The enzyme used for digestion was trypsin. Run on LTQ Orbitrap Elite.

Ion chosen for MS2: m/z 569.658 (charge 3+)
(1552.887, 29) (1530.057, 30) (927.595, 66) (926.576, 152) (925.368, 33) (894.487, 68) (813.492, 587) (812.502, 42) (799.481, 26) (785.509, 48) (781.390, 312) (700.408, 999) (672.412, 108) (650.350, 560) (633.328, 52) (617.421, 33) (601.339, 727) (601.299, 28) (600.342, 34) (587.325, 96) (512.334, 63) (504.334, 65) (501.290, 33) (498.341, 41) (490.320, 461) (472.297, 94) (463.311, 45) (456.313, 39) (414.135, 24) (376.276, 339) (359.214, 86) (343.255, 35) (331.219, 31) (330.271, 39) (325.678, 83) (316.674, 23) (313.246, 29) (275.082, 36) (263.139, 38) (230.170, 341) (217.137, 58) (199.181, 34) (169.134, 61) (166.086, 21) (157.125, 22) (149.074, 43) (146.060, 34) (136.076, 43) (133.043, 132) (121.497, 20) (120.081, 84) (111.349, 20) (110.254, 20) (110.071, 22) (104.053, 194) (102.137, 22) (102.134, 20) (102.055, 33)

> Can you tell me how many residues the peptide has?
Its length is 10 residues.

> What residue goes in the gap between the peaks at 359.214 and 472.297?
Gap: 113.083 | Match: leucine or isoleucine (L/I) | Residue mass: 113.084

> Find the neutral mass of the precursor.
Neutral mass: 1705.952 Da; formula: (m/z − 1.00728) × 3.

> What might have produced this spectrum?
(+229.16)-ELEVLLMC(+57.02)NK(+229.16)
Probability: 99%

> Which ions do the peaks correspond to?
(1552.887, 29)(none) (1530.057, 30)(none) (927.595, 66)(none) (926.576, 152)(b6) (925.368, 33)(none) (894.487, 68)(none) (813.492, 587)(b5) (812.502, 42)(none) (799.481, 26)(none) (785.509, 48)(none) (781.390, 312)(y4) (700.408, 999)(b4) (672.412, 108)(a4) (650.350, 560)(y3) (633.328, 52)(y3-NH3) (617.421, 33)(none) (601.339, 727)(b3) (601.299, 28)(none) (600.342, 34)(none) (587.325, 96)(none) (512.334, 63)(none) (504.334, 65)(none) (501.290, 33)(none) (498.341, 41)(none) (490.320, 461)(y2) (472.297, 94)(b2) (463.311, 45)(none) (456.313, 39)(none) (414.135, 24)(none) (376.276, 339)(y1) (359.214, 86)(b1) (343.255, 35)(none) (331.219, 31)(a1) (330.271, 39)(none) (325.678, 83)(y3^2) (316.674, 23)(none) (313.246, 29)(none) (275.082, 36)(int(C(+57.02)N)) (263.139, 38)(none) (230.170, 341)(tag ion) (217.137, 58)(none) (199.181, 34)(none) (169.134, 61)(none) (166.086, 21)(none) (157.125, 22)(none) (149.074, 43)(none) (146.060, 34)(none) (136.076, 43)(none) (133.043, 132)(immonium C(cam)) (121.497, 20)(none) (120.081, 84)(none) (111.349, 20)(none) (110.254, 20)(none) (110.071, 22)(none) (104.053, 194)(immonium M) (102.137, 22)(none) (102.134, 20)(none) (102.055, 33)(immonium E)

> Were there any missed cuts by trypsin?
No, none.